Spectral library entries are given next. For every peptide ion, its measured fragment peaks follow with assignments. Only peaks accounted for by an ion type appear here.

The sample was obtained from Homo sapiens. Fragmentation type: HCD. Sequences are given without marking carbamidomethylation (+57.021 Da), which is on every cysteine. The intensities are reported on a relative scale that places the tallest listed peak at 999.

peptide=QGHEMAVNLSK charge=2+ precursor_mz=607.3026
110.071(248) "immonium H"
129.102(247) "y1-H2O"
130.086(149) "y1-NH3"
147.112(199) "y1"
168.076(107) "b2-H2O"
169.061(27) "b2-NH3"
216.134(151) "y2-H2O"
228.134(26) "internal NL"
234.145(434) "y2"
249.098(63) "internal HE-H2O"
267.108(81) "internal HE"
305.134(124) "b3-H2O"
306.119(254) "b3-NH3"
323.145(134) "b3"
347.227(158) "y3"
425.188(161) "b8-H2O++"
435.162(360) "b4-NH3"
452.188(79) "b4"
461.272(251) "y4"
481.731(36) "b9-H2O++"
514.762(537) "y9++"
543.273(85) "y10++"
560.341(120) "y5"
566.202(178) "b5-NH3"
598.296(854) "parent-H2O++"
598.792(999) "parent-NH3++"
631.377(268) "y6"
636.254(83) "b6-H2O"
637.239(310) "b6-NH3"
654.265(76) "b6"
735.321(101) "b7-H2O"
736.311(141) "b7-NH3"
753.335(115) "b7"
762.418(400) "y7"
849.366(168) "b8-H2O"
850.352(288) "b8-NH3"
867.376(114) "b8"
873.449(74) "y8-H2O"
891.458(315) "y8"
962.450(81) "b9-H2O"
963.441(96) "b9-NH3"
980.466(31) "b9"
1028.514(129) "y9"
Estimated confidence: 99%

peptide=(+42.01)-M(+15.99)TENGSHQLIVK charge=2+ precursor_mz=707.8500
129.102(332) "y1-H2O"
130.086(277) "y1-NH3"
147.113(716) "y1"
190.053(999) "b1"
227.102(62) "b2-CH4SO"
228.170(68) "y2-H2O"
231.097(156) "internal TE"
244.092(72) "internal EN"
246.181(697) "y2"
273.089(176) "b2-H2O"
291.099(164) "b2"
345.138(109) "internal TEN"
359.265(245) "y3"
402.132(139) "b3-H2O"
472.346(199) "y4"
498.285(188) "y9++"
591.210(120) "b5"
600.411(196) "y5"
604.326(148) "y11-H2O++"
604.818(124) "y11-NH3++"
613.329(664) "y11++"
675.853(990) "parent-CH4SO++"
698.849(299) "parent-H2O++"
699.345(370) "parent-NH3++"
737.463(270) "y6"
824.498(128) "y7"
881.522(457) "y8"
943.363(216) "b8"
992.439(173) "b9-CH4SO"
995.563(606) "y9"
1038.431(66) "b9-H2O"
1056.444(320) "b9"
1105.520(169) "b10-CH4SO"
1124.595(216) "y10"
1152.505(66) "b10-NH3"
1169.527(371) "b10"
1204.595(120) "b11-CH4SO"
1225.650(378) "y11"
1268.590(166) "b11"
Estimated confidence: 99%